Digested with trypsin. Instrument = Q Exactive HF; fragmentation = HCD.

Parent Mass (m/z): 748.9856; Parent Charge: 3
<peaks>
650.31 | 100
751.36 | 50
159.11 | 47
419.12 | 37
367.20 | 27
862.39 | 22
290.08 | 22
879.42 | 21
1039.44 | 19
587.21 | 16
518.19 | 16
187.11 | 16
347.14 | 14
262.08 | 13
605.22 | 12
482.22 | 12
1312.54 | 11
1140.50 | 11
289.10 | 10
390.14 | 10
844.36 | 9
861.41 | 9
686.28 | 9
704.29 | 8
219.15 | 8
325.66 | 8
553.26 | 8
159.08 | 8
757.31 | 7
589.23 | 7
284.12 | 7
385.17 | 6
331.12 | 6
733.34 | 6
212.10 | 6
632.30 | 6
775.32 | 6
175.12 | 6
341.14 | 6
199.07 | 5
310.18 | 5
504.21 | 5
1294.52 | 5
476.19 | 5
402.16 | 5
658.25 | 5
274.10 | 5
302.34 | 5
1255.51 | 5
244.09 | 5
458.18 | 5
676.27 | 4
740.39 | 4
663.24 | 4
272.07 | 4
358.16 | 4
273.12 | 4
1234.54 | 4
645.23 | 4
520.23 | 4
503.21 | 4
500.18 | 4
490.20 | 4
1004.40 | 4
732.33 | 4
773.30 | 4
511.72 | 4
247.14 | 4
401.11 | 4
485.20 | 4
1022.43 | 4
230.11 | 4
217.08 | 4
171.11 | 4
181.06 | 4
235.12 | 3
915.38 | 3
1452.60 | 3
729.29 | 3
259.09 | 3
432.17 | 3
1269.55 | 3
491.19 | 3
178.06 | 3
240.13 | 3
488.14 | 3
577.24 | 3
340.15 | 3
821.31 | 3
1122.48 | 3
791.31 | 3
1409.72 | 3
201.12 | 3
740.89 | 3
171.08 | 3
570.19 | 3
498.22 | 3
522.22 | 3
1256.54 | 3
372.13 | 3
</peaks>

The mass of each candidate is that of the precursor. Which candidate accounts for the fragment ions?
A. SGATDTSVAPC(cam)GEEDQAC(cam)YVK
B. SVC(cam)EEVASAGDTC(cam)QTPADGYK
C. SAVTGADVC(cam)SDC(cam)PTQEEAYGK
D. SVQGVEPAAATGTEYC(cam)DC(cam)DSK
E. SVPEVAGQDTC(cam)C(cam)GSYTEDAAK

The answer is B. Compare the matched b and y ions: 1 for A, 19 for B, 3 for C, 1 for D and 1 for E.

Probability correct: 99%
Fragment matches: 159.08 is AS internal; 159.11 is a2; 171.11 is VA internal; 187.11 is b2; 199.07 is DT-H2O internal; 212.10 is QT-H2O internal; 217.08 is DT internal; 230.11 is QT internal; 244.09 is AGD internal; 259.09 is EE internal; 262.08 is TC(cam) internal; 272.07 is C(cam)E-H2O internal; 274.10 is GDT internal; 284.12 is PAD internal; 289.10 is C(cam)Q internal; 290.08 is C(cam)E internal; 310.18 is y2; 325.66 is y6²⁺; 331.12 is SAGD internal; 340.15 is EEV-H2O internal; 341.14 is PADG internal; 347.14 is b3; 358.16 is EEV internal; 367.20 is y3; 372.13 is TC(cam)Q-H2O internal; 385.17 is TPAD internal; 390.14 is TC(cam)Q internal; 401.11 is C(cam)EE-H2O internal; 419.12 is C(cam)EE internal; 458.18 is b4-H2O; 476.19 is b4; 482.22 is y4; 491.19 is TC(cam)QT internal; 504.21 is PADGY internal; 511.72 is y9-NH3²⁺; 518.19 is VC(cam)EE internal; 520.23 is y9²⁺; 553.26 is y5; 587.21 is b5-H2O; 605.22 is b5; 632.30 is y6-H2O; 650.31 is y6; 686.28 is b6-H2O; 704.29 is b6; 751.36 is y7; 757.31 is b7-H2O; 775.32 is b7; 844.36 is b8-H2O; 861.41 is y8-H2O; 862.39 is y8-NH3; 879.42 is y8; 915.38 is b9-H2O; 1022.43 is y9-NH3; 1039.44 is y9; 1122.48 is y10-H2O; 1140.50 is y10; 1255.51 is y11; 1294.52 is y12-H2O; 1312.54 is y12; 1452.60 is y14-H2O